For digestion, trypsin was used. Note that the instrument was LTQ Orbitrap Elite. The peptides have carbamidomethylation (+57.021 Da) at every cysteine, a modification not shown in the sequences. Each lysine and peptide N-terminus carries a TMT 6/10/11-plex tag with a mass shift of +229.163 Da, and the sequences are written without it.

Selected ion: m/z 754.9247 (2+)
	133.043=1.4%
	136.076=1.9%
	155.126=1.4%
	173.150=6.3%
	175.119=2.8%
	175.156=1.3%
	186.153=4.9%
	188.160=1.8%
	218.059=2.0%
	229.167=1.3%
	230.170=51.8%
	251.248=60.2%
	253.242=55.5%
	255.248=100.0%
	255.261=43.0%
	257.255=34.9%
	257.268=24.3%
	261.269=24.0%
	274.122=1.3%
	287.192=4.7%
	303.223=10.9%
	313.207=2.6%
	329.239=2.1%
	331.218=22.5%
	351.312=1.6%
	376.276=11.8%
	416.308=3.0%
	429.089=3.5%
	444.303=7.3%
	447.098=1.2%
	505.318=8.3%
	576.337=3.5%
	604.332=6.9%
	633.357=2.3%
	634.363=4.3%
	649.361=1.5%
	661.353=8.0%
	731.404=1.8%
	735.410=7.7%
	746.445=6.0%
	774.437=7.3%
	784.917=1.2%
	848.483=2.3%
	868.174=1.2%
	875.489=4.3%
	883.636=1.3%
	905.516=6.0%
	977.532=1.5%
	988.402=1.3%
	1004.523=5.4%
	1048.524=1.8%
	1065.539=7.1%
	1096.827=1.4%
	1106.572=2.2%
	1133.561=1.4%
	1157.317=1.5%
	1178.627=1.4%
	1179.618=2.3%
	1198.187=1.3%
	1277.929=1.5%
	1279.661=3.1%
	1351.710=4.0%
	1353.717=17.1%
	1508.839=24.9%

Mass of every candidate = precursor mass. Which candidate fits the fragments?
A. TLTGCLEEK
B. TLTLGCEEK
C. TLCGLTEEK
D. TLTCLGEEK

TLCGLTEEK, choice C.

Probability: 99%
Assignments: 133.043 is C(cam) immonium, 230.170 is tag ion, 303.223 is a1, 331.218 is b1, 376.276 is y1, 416.308 is a2, 444.303 is b2, 505.318 is y2, 576.337 is a3, 604.332 is b3, 633.357 is a4, 634.363 is y3, 661.353 is b4, 735.410 is y4, 746.445 is a5, 774.437 is b5, 848.483 is y5, 875.489 is b6, 905.516 is y6, 1004.523 is b7, 1048.524 is y7-NH3, 1065.539 is y7, 1133.561 is b8, 1178.627 is y8, 1508.839 is precursor